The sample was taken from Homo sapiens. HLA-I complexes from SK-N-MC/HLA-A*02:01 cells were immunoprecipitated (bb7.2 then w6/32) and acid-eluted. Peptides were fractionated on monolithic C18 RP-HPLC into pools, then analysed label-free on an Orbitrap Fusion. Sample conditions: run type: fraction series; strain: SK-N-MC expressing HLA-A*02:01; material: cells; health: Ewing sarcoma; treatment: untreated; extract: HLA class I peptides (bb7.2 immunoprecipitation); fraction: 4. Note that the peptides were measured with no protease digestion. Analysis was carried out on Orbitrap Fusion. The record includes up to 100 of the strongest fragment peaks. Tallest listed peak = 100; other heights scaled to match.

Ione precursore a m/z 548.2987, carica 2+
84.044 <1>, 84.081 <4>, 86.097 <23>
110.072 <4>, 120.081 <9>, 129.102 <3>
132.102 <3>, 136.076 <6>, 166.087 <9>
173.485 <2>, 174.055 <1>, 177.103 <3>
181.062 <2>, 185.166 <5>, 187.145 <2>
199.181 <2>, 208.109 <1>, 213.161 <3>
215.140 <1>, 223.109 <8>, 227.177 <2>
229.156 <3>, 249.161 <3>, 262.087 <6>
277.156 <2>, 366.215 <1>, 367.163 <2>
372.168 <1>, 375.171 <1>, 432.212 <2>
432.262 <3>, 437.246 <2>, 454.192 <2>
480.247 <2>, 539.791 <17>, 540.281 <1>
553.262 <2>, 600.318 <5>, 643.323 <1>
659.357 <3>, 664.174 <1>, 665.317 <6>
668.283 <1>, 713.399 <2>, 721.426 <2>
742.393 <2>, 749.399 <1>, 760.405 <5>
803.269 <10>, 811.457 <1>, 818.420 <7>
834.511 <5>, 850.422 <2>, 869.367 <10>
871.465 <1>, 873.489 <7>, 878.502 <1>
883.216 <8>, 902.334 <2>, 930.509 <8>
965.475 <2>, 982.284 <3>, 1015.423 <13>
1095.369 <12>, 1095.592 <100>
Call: NM[Oxidation]IKGVTLGF
How sure: high
Other candidates: none found
PTMs: oxidation on M2
Elemental formula: C49H82N12O14S
Calculated mass: 1094.5794 Da
Matched intensity: 57%
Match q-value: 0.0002
Precursor neutral mass: 1094.583 Da
Stretches of unproven order: N1-M2, K4-V6
Peak identities: y1 (166.087); y2 (223.109); y4 (437.246); y7 (721.426); y8 (834.511); b2 (262.087); b3 (375.171); b6 (659.357); b7 (760.405); b8 (873.489); b9 (930.509); b7-H2O (742.393); parent-NH3^2+ (539.791); parent (1095.592); imm K-NH3 (84.081); imm L/I (86.097); imm F (120.081)